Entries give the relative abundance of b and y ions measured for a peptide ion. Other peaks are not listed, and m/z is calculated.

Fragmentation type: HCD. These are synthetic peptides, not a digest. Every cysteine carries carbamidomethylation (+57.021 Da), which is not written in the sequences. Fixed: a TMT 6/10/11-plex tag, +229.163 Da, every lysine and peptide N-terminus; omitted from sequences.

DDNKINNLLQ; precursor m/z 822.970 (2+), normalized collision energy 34
peak 147.076 0.10 (y1); peak 260.160 0.06 (y2); peak 345.197 0.08 (b1); peak 460.224 0.19 (b2); peak 522.808 0.11 (b5(2+)); peak 574.267 0.02 (b3)
peak 579.830 0.18 (b6(2+)); peak 636.851 1.00 (b7(2+)); peak 693.393 0.97 (b8(2+)); peak 749.935 0.59 (b9(2+)); peak 931.525 0.03 (b4); peak 1044.609 0.02 (b5)
peak 1158.652 0.02 (b6); peak 1185.715 0.04 (y8); peak 1272.695 0.03 (b7); peak 1300.742 0.01 (y9); peak 1385.779 0.01 (b8)

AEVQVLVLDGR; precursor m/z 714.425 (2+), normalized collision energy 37
peak 175.119 0.09 (y1); peak 232.140 1.00 (y2); peak 301.207 0.11 (b1); peak 347.167 0.04 (y3); peak 430.250 0.26 (b2); peak 460.251 0.03 (y4)
peak 529.318 0.14 (b3); peak 559.320 0.03 (y5); peak 657.377 0.34 (b4); peak 672.404 0.05 (y6); peak 756.445 0.31 (b5); peak 771.472 0.04 (y7)
peak 869.529 0.20 (b6); peak 899.531 0.05 (y8); peak 968.598 0.08 (b7); peak 998.599 0.07 (y9); peak 1081.682 0.02 (b8); peak 1127.642 0.05 (y10)
peak 1196.709 0.08 (b9)

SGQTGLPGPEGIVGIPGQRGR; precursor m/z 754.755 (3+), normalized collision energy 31
peak 335.691 0.21 (y6(2+)); peak 420.744 0.05 (y8(2+)); peak 470.278 0.05 (y9(2+)); peak 502.282 0.05 (b3); peak 555.331 0.37 (y11(2+)); peak 603.330 0.05 (b4)
peak 660.351 0.26 (b5); peak 668.378 0.11 (y13(2+)); peak 670.374 0.26 (y6); peak 745.415 0.68 (y15(2+)); peak 773.435 1.00 (b6); peak 830.468 0.05 (y17(2+))
peak 840.480 0.16 (y8); peak 880.992 0.11 (y18(2+)); peak 927.510 0.16 (b8); peak 939.548 0.11 (y9); peak 973.532 0.11 (y20(2+)); peak 1044.574 0.05 (b20(2+))
peak 1153.605 0.11 (b10); peak 1210.627 0.11 (b11)

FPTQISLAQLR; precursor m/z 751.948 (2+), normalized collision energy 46
peak 175.119 1.00 (y1); peak 288.203 0.15 (y2); peak 377.239 0.98 (b1); peak 416.262 0.11 (y3); peak 474.291 0.06 (b2); peak 487.299 0.19 (y4)
peak 515.306 0.01 (y9(2+)); peak 575.339 0.25 (b3); peak 600.383 0.14 (y5); peak 687.415 0.29 (y6); peak 703.398 0.61 (b4); peak 800.499 0.14 (y7)
peak 816.482 0.16 (b5); peak 903.514 0.22 (b6); peak 928.557 0.10 (y8); peak 1016.598 0.05 (b7); peak 1029.605 0.11 (y9); peak 1087.635 0.03 (b8)
peak 1126.658 0.34 (y10)

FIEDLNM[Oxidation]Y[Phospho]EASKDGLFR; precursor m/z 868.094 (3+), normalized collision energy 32
peak 175.119 0.32 (y1); peak 322.187 0.08 (y2); peak 377.239 0.23 (b1); peak 435.271 0.03 (y3); peak 482.793 0.08 (y6(2+)); peak 490.323 0.16 (b2)
peak 492.293 1.00 (y4); peak 526.309 0.09 (y7(2+)); peak 561.827 0.21 (y8(2+)); peak 607.320 0.08 (y5); peak 619.365 0.13 (b3); peak 626.348 0.05 (y9(2+))
peak 734.392 0.54 (b4); peak 747.863 0.06 (y10(2+)); peak 878.402 0.04 (y12(2+)); peak 934.944 0.22 (y13(2+)); peak 961.519 0.13 (b6); peak 992.458 0.06 (y14(2+))
peak 998.481 0.03 (b12(2+)); peak 1055.994 0.36 (b13(2+)); peak 1056.979 0.10 (y15(2+)); peak 1113.521 0.06 (y16(2+)); peak 1122.647 0.05 (y8); peak 1141.047 0.04 (b15(2+))
peak 1214.581 0.09 (b16(2+)); peak 1480.627 0.03 (b9)

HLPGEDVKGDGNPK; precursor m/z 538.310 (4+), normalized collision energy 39
peak 184.118 0.02 (b1(2+)); peak 237.168 0.44 (y2(2+)); peak 240.660 0.03 (b2(2+)); peak 289.187 0.03 (b3(2+)); peak 317.697 0.11 (b4(2+)); peak 367.229 0.92 (b1)
peak 376.276 0.42 (y1); peak 382.219 0.07 (b5(2+)); peak 439.732 0.28 (b6(2+)); peak 445.599 0.06 (b8(3+)); peak 473.328 1.00 (y2); peak 480.313 0.93 (b2)
peak 489.266 0.02 (b7(2+)); peak 502.949 0.02 (b10(3+)); peak 557.642 0.04 (y12(3+)); peak 587.353 0.21 (y7(2+)); peak 634.387 0.04 (b4); peak 636.887 0.10 (y8(2+))
peak 644.393 0.11 (y4); peak 667.895 0.04 (b8(2+)); peak 694.401 0.10 (y9(2+)); peak 696.406 0.01 (b9(2+)); peak 753.919 0.05 (b10(2+)); peak 758.922 0.03 (y10(2+))
peak 759.420 0.04 (y5); peak 763.430 0.02 (b5); peak 782.430 0.05 (b11(2+)); peak 787.433 0.10 (y11(2+)); peak 816.441 0.06 (y6); peak 835.959 0.03 (y12(2+))
peak 839.452 0.05 (b12(2+)); peak 878.457 0.08 (b6)

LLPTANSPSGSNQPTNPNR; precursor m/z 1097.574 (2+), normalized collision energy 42
peak 175.119 0.09 (y1); peak 289.162 0.01 (y2); peak 343.254 1.00 (b1); peak 386.215 0.13 (y3); peak 456.338 0.35 (b2); peak 500.258 0.04 (y4)
peak 553.391 0.01 (b3); peak 601.305 0.01 (y5); peak 654.439 0.05 (b4); peak 698.358 0.11 (y6); peak 725.476 0.02 (b5); peak 826.417 0.03 (y7)
peak 839.519 0.05 (b6); peak 926.551 0.02 (b7); peak 1027.492 0.01 (y9); peak 1084.513 0.03 (y10); peak 1171.545 0.01 (y11); peak 1268.598 0.06 (y12)
peak 1355.630 0.02 (y13); peak 1469.673 0.02 (y14); peak 1738.810 0.03 (y17)

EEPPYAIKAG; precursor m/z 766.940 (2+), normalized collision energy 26
peak 359.213 0.17 (b1); peak 488.255 0.78 (b2); peak 504.334 0.13 (y3); peak 523.316 0.20 (y8(2+)); peak 585.308 0.07 (b3); peak 617.418 0.09 (y4)
peak 693.905 0.33 (b8(2+)); peak 729.424 0.26 (b9(2+)); peak 845.424 0.07 (b5); peak 851.519 0.03 (y6); peak 916.461 0.09 (b6); peak 948.572 0.12 (y7)
peak 1029.545 0.10 (b7); peak 1045.624 1.00 (y8); peak 1174.667 0.16 (y9)

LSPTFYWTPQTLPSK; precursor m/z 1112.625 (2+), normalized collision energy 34
peak 343.254 0.24 (b1); peak 376.276 0.13 (y1); peak 430.286 0.37 (b2); peak 463.308 0.02 (y2); peak 560.361 1.00 (y3); peak 628.387 0.10 (b4)
peak 673.445 0.15 (y4); peak 774.492 0.11 (y5); peak 775.455 0.21 (b5); peak 902.551 0.03 (y6); peak 938.518 0.28 (b6); peak 999.604 0.57 (y7)
peak 1100.651 0.16 (y8); peak 1124.598 0.21 (b7); peak 1225.646 0.35 (b8); peak 1286.731 0.09 (y9); peak 1449.794 0.06 (y10); peak 1450.757 0.05 (b10)
peak 1551.804 0.05 (b11); peak 1596.862 0.02 (y11); peak 1664.889 0.05 (b12); peak 1794.963 0.02 (y13); peak 1881.995 0.01 (y14)

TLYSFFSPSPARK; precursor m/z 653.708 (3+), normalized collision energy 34
peak 331.218 0.88 (b1); peak 350.737 0.23 (y4(2+)); peak 376.276 0.77 (y1); peak 442.779 0.44 (y6(2+)); peak 444.302 0.60 (b2); peak 486.295 0.29 (y7(2+))
peak 559.830 0.17 (y8(2+)); peak 607.365 0.55 (b3); peak 633.364 0.21 (y9(2+)); peak 676.880 0.45 (y10(2+)); peak 694.397 0.99 (b4); peak 700.467 0.16 (y4)
peak 758.411 0.83 (y11(2+)); peak 787.499 0.11 (y5); peak 792.425 0.24 (b12(2+)); peak 814.954 0.81 (y12(2+)); peak 841.466 1.00 (b5); peak 884.552 0.83 (y6)
peak 971.584 0.56 (y7); peak 988.534 0.52 (b6); peak 1075.566 0.59 (b7); peak 1118.652 0.40 (y8); peak 1259.651 0.12 (b9); peak 1265.720 0.20 (y9)
peak 1352.752 0.33 (y10); peak 1515.816 0.15 (y11); peak 1628.900 0.06 (y12)

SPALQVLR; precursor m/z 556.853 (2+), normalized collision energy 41
peak 175.119 1.00 (y1); peak 288.203 0.14 (y2); peak 317.202 0.60 (b1); peak 387.271 0.10 (y3); peak 398.756 0.03 (y7(2+)); peak 485.292 0.87 (b3)
peak 515.330 0.10 (y4); peak 598.376 0.79 (b4); peak 628.414 0.09 (y5); peak 699.451 0.16 (y6); peak 726.435 0.97 (b5); peak 796.504 0.80 (y7)
peak 825.503 0.28 (b6)